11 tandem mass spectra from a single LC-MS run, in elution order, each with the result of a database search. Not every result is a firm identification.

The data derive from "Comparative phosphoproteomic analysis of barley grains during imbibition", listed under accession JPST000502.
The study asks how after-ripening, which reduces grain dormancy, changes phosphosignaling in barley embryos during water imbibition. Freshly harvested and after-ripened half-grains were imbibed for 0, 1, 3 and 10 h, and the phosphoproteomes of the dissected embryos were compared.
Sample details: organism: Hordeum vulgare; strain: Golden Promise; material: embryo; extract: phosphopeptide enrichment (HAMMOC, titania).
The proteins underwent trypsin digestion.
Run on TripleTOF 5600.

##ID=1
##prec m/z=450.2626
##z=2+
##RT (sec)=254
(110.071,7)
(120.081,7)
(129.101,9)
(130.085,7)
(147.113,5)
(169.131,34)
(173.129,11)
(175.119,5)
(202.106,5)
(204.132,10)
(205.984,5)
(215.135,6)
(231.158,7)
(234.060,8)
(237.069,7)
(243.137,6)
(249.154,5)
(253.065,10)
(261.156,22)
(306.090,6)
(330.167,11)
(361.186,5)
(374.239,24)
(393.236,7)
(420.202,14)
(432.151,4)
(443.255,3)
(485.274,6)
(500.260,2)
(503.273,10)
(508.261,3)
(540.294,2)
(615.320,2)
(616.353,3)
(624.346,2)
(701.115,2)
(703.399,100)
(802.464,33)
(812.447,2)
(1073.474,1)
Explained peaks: {"703.40": "y7", "169.13": "a2", "802.46": "y8", "374.24": "y4", "261.16": "y3", "330.17": "int. SLE", "503.27": "y5", "204.13": "y2", "129.10": "y1-H2O", "130.09": "y1-NH3", "243.14": "y5-H2O 2+", "485.27": "y5-H2O", "147.11": "y1"}
Candidates:
#1 PVSLELGGK, very strong, 99%
Theoretical neutral mass: 898.5124 Da
Order not shown by the fragments: S3-L4

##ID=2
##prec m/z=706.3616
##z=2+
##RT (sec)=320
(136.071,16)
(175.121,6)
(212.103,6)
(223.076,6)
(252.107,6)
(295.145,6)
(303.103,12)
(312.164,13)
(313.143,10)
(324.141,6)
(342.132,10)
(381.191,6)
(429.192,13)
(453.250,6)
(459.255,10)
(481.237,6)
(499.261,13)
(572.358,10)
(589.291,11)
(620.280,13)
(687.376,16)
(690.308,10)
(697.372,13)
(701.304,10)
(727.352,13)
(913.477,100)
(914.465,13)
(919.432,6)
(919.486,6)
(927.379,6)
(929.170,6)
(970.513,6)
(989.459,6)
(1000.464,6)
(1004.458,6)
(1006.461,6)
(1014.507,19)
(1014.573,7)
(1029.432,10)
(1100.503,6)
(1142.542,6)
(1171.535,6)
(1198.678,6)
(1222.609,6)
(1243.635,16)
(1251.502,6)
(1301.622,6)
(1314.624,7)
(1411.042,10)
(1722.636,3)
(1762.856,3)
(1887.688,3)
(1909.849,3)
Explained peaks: {"913.48": "y9", "1014.51": "y10", "687.38": "y7", "1243.64": "y12", "499.26": "b5", "697.37": "precursor-H2O 2+", "342.13": "int. PED", "572.36": "y6", "175.12": "y1", "481.24": "b5-H2O"}
Candidates:
#1 PATQTPEDIAAAAR, strong, 85%
Theoretical neutral mass: 1410.7103 Da
Order not shown by the fragments: P1-A2, T3-Q4, P6-E7, I9-A13

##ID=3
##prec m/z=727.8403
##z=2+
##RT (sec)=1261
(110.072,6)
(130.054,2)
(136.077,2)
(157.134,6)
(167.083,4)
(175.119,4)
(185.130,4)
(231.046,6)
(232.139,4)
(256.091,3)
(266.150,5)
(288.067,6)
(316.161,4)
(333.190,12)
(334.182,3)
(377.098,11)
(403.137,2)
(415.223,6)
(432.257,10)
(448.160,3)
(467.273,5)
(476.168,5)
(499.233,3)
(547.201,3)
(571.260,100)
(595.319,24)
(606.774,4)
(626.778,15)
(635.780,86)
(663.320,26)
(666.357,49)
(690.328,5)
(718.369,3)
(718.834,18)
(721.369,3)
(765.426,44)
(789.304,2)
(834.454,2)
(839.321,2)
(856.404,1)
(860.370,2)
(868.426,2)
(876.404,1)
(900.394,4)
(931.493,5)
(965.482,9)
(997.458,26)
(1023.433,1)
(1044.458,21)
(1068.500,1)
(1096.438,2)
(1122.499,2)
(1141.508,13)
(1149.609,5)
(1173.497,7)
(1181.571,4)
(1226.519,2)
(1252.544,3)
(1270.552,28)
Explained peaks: {"635.78": "y9 2+", "666.36": "y6", "765.43": "y7", "1270.55": "y9", "595.32": "y5", "718.83": "precursor-H2O 2+", "626.78": "y9-H2O 2+", "333.19": "y3", "432.26": "y4", "1173.50": "y8", "415.22": "y4-NH3", "157.13": "a2", "316.16": "y3-NH3", "175.12": "y1", "232.14": "y2", "185.13": "b2", "1252.54": "y9-H2O", "136.08": "immonium Y", "860.37": "b6", "1122.50": "b8", "1023.43": "b7"}
Candidates:
#1 LAPC[+305.0682]VAYVTGR, strong, 90%
Theoretical neutral mass: 1453.6694 Da
Order not shown by the fragments: L1-A2

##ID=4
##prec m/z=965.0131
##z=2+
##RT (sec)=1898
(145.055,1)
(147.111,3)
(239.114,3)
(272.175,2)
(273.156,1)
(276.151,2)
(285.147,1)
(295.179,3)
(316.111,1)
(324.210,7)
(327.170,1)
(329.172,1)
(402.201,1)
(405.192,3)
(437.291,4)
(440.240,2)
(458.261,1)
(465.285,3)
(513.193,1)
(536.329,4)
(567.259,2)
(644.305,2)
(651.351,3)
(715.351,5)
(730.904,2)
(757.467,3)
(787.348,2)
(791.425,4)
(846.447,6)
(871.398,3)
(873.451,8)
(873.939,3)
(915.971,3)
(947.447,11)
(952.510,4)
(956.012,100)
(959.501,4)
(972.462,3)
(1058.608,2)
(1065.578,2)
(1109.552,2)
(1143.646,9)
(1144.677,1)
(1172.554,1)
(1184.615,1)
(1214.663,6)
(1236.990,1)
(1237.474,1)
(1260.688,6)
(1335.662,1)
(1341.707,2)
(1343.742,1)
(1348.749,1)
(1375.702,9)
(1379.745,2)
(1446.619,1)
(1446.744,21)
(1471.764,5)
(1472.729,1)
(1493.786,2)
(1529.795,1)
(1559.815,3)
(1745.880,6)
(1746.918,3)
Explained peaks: {"956.01": "precursor-H2O 2+", "1143.65": "y12", "1214.66": "y13", "715.35": "b7", "1471.76": "y15", "147.11": "y1", "972.46": "b10", "757.47": "y8", "327.17": "b4-H2O", "458.26": "b5"}
Candidates:
#1 TGSVLQ[+0.9840]QAGETVVNAVVGAK, very weak, 25%
#2 TGSVLQQ[+0.9840]AGETVVNAVVGAK, very weak, 15%
Localization is not certain.

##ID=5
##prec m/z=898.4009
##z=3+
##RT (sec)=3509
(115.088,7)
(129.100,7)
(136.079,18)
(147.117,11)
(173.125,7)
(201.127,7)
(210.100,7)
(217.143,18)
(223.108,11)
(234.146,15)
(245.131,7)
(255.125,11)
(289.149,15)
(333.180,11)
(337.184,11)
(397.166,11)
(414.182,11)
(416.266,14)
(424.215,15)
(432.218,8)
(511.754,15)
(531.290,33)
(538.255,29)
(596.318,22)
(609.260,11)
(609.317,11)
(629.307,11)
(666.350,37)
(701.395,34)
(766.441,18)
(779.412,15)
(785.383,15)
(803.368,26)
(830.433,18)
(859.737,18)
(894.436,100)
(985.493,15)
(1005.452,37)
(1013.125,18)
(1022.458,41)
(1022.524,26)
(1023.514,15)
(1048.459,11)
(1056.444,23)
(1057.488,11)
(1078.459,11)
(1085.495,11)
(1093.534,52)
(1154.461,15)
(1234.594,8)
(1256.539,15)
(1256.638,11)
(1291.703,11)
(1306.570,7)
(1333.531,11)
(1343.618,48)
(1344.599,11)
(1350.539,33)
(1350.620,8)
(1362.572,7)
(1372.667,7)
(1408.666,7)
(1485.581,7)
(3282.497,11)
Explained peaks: {"894.44": "y8", "1093.53": "y10", "1343.62": "y12", "1005.45": "y9-NH3", "538.26": "y4", "803.37": "b8", "779.41": "y7", "424.22": "y3", "511.75": "y9 2+", "1154.46": "b11", "629.31": "b6", "1078.46": "b21 2+", "173.13": "a2", "201.13": "b2"}
Candidates:
#1 SLSFGHSSPS[+79.9663]SPVSYAQN[+0.9840]GLANYNK, moderate, 65%

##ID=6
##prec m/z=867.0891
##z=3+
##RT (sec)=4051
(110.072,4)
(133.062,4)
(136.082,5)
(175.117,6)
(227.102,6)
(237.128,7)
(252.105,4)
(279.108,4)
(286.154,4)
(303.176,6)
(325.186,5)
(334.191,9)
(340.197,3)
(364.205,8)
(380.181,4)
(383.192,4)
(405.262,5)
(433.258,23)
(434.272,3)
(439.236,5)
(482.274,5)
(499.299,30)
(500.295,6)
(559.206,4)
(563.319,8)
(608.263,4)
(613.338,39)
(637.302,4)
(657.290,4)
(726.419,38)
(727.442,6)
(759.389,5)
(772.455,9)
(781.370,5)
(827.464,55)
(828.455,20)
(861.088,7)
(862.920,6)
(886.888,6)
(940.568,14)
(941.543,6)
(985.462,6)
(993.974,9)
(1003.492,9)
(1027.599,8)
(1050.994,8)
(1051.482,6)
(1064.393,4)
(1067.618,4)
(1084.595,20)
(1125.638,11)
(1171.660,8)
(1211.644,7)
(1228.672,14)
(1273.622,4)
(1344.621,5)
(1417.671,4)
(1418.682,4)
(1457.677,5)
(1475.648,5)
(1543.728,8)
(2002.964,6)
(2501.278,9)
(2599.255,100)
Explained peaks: {"2599.26": "precursor", "827.46": "y7", "613.34": "y5", "726.42": "y6", "499.30": "y4", "433.26": "b4", "1084.60": "y10", "940.57": "y8", "1228.67": "y12", "334.19": "b3", "993.97": "b21 2+", "1027.60": "y9", "1050.99": "b22 2+", "1171.66": "y11", "861.09": "precursor-H2O 3+", "1211.64": "y12-NH3", "303.18": "y2", "886.89": "b19 2+", "175.12": "y1", "227.10": "int. PE", "2002.96": "b22-H3PO4", "405.26": "a4", "325.19": "int. LNP", "781.37": "b18-H3PO4 2+", "482.27": "y4-NH3", "110.07": "immonium H", "286.15": "y2-NH3", "637.30": "b14-H3PO4 2+", "1273.62": "b14-H3PO4", "1417.67": "b16-H3PO4", "1418.68": "b16-H3PO4 isotope"}
Candidates:
#1 PVHVPELS[+79.9663]SGGSGSGSGSLTLNPVQR, very weak, 35%
#2 PVHVPELSSGGS[+79.9663]GSGSGSLTLNPVQR, very weak, 30%
#3 PVHVPELSS[+79.9663]GGSGSGSGSLTLNPVQR, very weak, 25%
#4 PVHVPELSSGGSGS[+79.9663]GSGSLTLNPVQR, very weak, 10%
Localization is not certain.

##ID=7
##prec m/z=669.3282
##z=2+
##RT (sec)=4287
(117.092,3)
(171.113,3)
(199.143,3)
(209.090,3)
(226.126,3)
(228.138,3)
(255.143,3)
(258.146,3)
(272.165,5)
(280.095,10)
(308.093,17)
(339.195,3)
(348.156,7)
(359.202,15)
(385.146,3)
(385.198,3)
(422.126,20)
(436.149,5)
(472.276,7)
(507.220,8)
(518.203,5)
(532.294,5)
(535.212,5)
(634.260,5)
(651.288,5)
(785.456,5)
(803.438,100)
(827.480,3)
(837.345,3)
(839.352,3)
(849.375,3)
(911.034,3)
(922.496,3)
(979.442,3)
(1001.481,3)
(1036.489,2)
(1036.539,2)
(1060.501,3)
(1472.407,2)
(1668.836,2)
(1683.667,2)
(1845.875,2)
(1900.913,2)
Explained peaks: {"803.44": "y7", "422.13": "b4", "308.09": "b3", "359.20": "y3", "280.10": "a3", "507.22": "a5", "472.28": "y4", "535.21": "b5", "272.17": "y2", "255.14": "y2-NH3", "979.44": "b9"}
Candidates:
#1 C[+47.9847]GVNIPYAISPR, very weak, 35%

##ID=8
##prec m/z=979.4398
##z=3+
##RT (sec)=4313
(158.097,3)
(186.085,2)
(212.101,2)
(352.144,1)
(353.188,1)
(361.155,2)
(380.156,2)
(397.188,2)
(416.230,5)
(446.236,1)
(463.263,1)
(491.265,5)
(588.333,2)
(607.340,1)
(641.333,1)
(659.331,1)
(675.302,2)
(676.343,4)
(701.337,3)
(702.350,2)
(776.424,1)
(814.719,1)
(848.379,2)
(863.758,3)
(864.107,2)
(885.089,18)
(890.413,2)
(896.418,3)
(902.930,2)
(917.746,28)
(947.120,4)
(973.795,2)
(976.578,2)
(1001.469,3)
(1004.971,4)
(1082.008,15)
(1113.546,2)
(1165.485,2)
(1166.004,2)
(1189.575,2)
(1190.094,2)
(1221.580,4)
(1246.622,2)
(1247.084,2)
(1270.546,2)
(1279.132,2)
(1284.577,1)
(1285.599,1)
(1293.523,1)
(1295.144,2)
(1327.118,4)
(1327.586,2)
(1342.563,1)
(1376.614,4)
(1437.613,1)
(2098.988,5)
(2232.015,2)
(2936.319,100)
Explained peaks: {"2936.32": "precursor", "917.75": "y28 3+", "1082.01": "y22 2+", "2098.99": "y22-CH4SO", "416.23": "y4", "676.34": "b8-H3PO4", "1221.58": "y25-H3PO4 2+", "1327.12": "y28-H3PO4 2+", "1004.97": "y20 2+", "701.34": "y7", "1327.59": "y27 2+", "848.38": "y8", "397.19": "b5", "186.09": "b2", "902.93": "y18 2+", "2232.02": "y23-H3PO4", "1270.55": "y25 2+", "1165.49": "y23 2+", "380.16": "b5-NH3"}
Candidates:
#1 NAPGGPLS[+79.9663]PGGFSVNRPGTGGMM[+15.9949]PGMPGSR, strong, 85%
Theoretical neutral mass: 2935.2929 Da
Order not shown by the fragments: N1-A2, P6-L7, P9-G10, G11-F12, S13-M22, P24-M26, P27-R30

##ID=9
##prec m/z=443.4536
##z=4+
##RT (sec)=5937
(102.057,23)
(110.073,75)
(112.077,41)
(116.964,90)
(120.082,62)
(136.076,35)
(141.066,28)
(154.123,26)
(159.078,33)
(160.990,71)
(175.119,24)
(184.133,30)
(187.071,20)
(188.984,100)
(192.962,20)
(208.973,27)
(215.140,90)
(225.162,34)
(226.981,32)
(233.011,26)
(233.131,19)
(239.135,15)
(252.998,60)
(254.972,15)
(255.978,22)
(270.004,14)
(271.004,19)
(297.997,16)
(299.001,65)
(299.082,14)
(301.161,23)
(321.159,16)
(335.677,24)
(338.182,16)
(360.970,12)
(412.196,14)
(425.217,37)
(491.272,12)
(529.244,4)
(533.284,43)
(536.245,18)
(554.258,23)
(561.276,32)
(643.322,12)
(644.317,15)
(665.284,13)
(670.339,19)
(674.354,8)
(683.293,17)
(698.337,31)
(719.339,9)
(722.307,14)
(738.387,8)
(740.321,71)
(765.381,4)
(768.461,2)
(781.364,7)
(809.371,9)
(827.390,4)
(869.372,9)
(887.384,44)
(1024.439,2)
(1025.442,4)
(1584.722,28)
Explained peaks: {"110.07": "immonium H", "740.32": "y6", "120.08": "immonium F", "887.38": "y7", "425.22": "y3", "136.08": "immonium Y", "159.08": "a2", "1584.72": "y13", "175.12": "y1", "301.16": "int. SGR", "554.26": "y4", "187.07": "b2", "536.25": "y4-H2O", "683.29": "y5", "338.18": "y2", "321.16": "y2-NH3", "722.31": "y6-H2O", "665.28": "y5-H2O", "869.37": "y7-H2O", "1024.44": "y8"}
Candidates:
#1 GESGRPYHFGEESYR, very strong, 99%
Theoretical neutral mass: 1769.7758 Da
Order not shown by the fragments: G1-E2, S3-Y7

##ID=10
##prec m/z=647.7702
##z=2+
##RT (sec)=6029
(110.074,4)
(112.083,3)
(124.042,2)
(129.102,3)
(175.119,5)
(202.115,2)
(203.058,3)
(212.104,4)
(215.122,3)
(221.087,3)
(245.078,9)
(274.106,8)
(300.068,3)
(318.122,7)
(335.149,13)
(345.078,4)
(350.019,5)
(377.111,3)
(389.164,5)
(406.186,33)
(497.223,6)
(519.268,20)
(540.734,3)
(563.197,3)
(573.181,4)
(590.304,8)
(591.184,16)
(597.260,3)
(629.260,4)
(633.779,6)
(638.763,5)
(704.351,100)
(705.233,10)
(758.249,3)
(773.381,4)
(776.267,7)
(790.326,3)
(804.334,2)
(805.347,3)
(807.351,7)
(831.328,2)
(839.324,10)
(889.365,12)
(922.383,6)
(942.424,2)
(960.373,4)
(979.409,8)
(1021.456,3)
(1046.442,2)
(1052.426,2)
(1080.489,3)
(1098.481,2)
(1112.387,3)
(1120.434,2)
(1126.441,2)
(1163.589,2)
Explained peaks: {"406.19": "y3", "519.27": "y4", "335.15": "y2", "889.37": "b6", "318.12": "y2-NH3", "776.27": "b5", "389.16": "y3-NH3", "638.76": "precursor-H2O 2+", "175.12": "y1", "960.37": "b7", "758.25": "b5-H2O", "1120.43": "b8"}
Candidates:
#1 GNC[+305.0682]PVLAC[+57.0215]R, strong, 85%
Theoretical neutral mass: 1293.5264 Da
Order not shown by the fragments: G1-V5

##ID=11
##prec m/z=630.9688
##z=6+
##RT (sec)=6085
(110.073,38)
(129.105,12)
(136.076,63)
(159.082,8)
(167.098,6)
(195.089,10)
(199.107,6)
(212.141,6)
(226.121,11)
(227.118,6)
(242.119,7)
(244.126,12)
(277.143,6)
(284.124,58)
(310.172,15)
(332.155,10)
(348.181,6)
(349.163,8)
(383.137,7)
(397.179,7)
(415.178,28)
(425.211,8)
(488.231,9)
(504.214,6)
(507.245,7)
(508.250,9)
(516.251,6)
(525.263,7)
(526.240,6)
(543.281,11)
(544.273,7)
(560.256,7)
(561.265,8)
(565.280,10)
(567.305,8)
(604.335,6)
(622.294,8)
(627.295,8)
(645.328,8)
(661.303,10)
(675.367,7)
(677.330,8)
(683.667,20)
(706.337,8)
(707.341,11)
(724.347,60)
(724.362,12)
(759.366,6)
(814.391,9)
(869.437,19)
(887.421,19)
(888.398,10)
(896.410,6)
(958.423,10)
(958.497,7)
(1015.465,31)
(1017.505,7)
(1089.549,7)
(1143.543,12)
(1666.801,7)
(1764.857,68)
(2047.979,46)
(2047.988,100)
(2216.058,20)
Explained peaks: {"1764.86": "b18", "136.08": "immonium Y", "724.35": "y6", "284.12": "int. PAD", "2047.98": "b21", "110.07": "immonium H", "1015.47": "y9", "2216.06": "b23", "887.42": "y7", "310.17": "y2", "1143.54": "y11", "543.28": "int. PTTDK", "565.28": "b17 3+", "195.09": "b2", "508.25": "y9 2+", "425.21": "y3", "706.34": "y6-H2O", "627.30": "y5", "349.16": "b4-H2O", "896.41": "b9", "199.11": "int. PT", "759.37": "b8"}
Candidates:
#1 HGTAHTGPHGHHRPAAAAPADPAYTGTGAGAYPTTDKY, strong, 90%
Theoretical neutral mass: 3779.7578 Da
Order not shown by the fragments: H1-G2, T3-P8, G10-A17, P19-D21, P22-A23, Y24-T27, G28-A29, G30-A31, K37-Y38